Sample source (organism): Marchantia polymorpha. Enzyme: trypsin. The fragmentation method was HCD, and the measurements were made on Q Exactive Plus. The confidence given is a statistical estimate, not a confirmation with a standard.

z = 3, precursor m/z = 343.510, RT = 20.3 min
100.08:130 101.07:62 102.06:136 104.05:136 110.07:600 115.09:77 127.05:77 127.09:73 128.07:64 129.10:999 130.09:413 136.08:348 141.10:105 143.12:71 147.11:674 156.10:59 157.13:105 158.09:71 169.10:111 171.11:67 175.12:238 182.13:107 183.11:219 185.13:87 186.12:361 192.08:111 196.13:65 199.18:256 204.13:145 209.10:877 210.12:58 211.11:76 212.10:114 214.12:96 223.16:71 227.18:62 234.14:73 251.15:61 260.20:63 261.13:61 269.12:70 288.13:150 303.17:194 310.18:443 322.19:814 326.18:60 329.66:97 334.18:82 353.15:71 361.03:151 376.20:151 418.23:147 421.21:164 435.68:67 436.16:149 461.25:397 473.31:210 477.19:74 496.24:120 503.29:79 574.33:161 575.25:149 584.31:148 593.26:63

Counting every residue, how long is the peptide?
Its length is 9 residues.

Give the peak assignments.
y1 +K (147.11), y2 +Y (310.18), y4 +GE (496.24), b2 +AH (209.10), b3 +I (322.19), b4^2 +P (210.12), y1-H2O (129.10), y1-NH3 (130.09), y3-H2O (421.21), y3-H2O^2 (211.11), y5-NH3 (593.26), internal PNG (269.12), imm. E (102.06), imm. H (110.07), imm. Y (136.08)

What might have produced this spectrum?
AHIPNGEYK
Conf.: firm
Other candidates: nothing close

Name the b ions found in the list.
b2, b3 and b4.

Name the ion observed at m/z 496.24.
At m/z 496.24: y4, corresponding to the last 4 residues (GEYK), charge 1+.